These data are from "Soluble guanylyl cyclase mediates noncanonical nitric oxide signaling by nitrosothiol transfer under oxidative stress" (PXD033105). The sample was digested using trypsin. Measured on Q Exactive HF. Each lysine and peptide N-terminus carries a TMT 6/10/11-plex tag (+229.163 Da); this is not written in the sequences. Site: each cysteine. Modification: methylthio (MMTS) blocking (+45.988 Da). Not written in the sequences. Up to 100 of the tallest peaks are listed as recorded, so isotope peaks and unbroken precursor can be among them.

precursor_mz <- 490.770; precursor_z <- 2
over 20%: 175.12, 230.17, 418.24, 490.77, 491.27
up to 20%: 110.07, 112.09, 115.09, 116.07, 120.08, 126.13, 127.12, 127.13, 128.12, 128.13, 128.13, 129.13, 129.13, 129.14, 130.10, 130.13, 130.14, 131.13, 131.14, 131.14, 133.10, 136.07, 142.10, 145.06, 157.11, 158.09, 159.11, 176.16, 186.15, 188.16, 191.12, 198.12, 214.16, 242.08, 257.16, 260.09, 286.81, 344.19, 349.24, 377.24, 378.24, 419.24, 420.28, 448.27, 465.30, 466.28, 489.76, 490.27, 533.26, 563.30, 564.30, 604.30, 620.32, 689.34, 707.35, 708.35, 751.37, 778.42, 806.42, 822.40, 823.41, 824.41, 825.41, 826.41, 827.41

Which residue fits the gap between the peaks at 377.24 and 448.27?
The two peaks differ by 71.03; this matches alanine (A), residue mass 71.04.

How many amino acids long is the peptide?
Residue count: 7.

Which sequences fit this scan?
FADGSVR
Match confidence: high
Competing matches: none in contention

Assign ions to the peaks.
490.77 parent^2; 491.27 parent^2 iso1; 418.24 y4; 230.17 intact tag; 175.12 y1; 563.30 b3; 130.14 tag reporter; 127.13 tag reporter; 126.13 tag reporter; 129.13 tag reporter; 128.13 tag reporter; 128.13 tag reporter; 127.12 tag reporter; 131.14 tag reporter; 130.13 tag reporter; 129.14 tag reporter; 707.35 b5; 158.09 y1-NH3; 377.24 b1; 120.08 immonium F; 349.24 a1; 448.27 b2; 257.16 y2-NH3; 419.24 y4 iso1; 533.26 y5; 242.08 int. DGS-H2O; 604.30 y6; 620.32 b4; 564.30 b3 iso1; 689.34 b5-H2O; 420.28 a2; 778.42 a6; 708.35 b5 iso1; 806.42 b6; 112.09 immonium R-NH3; 378.24 b1 iso1; 131.14 tag reporter; 260.09 int. DGS; 145.06 int. GS; 344.19 y3-NH3; 157.11 y1-H2O; 129.13 tag reporter; 131.13 tag reporter; 128.12 tag reporter